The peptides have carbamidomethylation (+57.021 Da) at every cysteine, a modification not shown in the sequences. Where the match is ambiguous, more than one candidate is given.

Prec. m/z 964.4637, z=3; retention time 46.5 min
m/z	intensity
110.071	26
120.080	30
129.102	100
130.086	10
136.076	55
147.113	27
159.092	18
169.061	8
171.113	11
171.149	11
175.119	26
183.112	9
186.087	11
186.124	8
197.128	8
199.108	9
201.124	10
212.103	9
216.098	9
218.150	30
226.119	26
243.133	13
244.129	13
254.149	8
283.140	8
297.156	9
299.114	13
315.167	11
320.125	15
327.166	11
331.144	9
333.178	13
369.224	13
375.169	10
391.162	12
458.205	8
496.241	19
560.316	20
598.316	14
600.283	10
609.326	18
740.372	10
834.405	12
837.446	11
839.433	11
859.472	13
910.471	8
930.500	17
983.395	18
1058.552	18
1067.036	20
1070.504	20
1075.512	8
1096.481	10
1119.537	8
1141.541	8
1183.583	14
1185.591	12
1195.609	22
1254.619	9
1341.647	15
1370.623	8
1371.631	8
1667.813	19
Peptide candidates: {"DKMM[Oxidation]AAGFDIKPTQSAICAVMLYDAK": 0.80, "DKM[Oxidation]MAAGFDIKPTQSAICAVMLYDAK": 0.20}
From protein: 2-amino-3-ketobutyrate coenzyme A ligase (kbl, A0A2G9II59)
Species: Prevotella intermedia
Peak identities under the best match:
120.08,imm(F)
129.10,y1-H2O
130.09,y1-NH3
136.08,imm(Y)
147.11,y1
171.11,int AV
199.11,int PT
201.12,y2-NH3
216.10,int QS
218.15,y2
226.12,b2-H2O
244.13,b2
315.17,y3-H2O
320.13,int GFD
327.17,int PTQ
331.14,int CAV
333.18,y3
375.17,b3
391.16,int AGFD
458.21,b4-CH4SO
496.24,y4
598.32,int PTQSAI
600.28,b6-CH4SO
609.33,y5
740.37,y6
834.41,y15²⁺
839.43,y7
910.47,y8
983.40,b9
1070.50,y9
1096.48,b10
1183.58,y10
1185.59,y22²⁺
1254.62,y11
1341.65,y12
1667.81,y15

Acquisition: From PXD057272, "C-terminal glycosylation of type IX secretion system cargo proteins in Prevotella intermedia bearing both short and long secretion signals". In terms of species, the sample is from Prevotella intermedia ATCC 25611 = DSM 20706. Sample conditions: strain: ATCC 25611; medium: brain-heart infusion and tryptic soy broth with hemin, vitamin K and cysteine; time: 24 h growth. Digest: trypsin. The experiment used Orbitrap Fusion Lumos as its mass spectrometer.